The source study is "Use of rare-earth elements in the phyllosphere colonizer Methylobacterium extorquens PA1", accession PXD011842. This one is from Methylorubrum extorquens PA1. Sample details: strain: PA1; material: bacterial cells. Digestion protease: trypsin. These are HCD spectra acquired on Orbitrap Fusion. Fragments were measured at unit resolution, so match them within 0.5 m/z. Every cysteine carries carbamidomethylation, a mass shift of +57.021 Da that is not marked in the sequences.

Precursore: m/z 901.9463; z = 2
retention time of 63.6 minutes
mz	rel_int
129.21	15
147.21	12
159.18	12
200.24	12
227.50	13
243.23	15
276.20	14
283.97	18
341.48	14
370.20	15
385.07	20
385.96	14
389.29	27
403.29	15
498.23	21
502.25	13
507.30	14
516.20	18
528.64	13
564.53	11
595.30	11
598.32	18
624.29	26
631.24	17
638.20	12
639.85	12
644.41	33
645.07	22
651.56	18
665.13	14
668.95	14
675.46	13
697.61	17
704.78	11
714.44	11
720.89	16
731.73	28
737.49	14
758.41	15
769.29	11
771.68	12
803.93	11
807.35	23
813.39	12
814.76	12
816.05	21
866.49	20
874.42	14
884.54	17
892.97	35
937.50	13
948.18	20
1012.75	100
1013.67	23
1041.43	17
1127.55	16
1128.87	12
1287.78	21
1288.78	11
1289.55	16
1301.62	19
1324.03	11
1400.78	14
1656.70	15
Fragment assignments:
  147.21 y1+
  276.20 y2+
  389.29 y3+
  502.25 y4+
  1012.75 y9+
  1127.55 y10+
  564.53 y10++
  1287.78 y11+
  644.41 y11++
  1400.78 y12+
  403.29 b4+
  516.20 b5+
  1301.62 b12+
  651.56 b12++
  1656.70 b15+
  129.21 y1-H2O+
  283.97 b3-H2O+
  385.07 b4-H2O+
  498.23 b5-H2O+
  159.18 a2+
  892.97 parent-H2O++
  1013.67 y9+ 13C
  1288.78 y11+ 13C
Best match: (fo)-TGDTLCDPKDAVILEK, probability 75%
Measured neutral mass: 1801.878 Da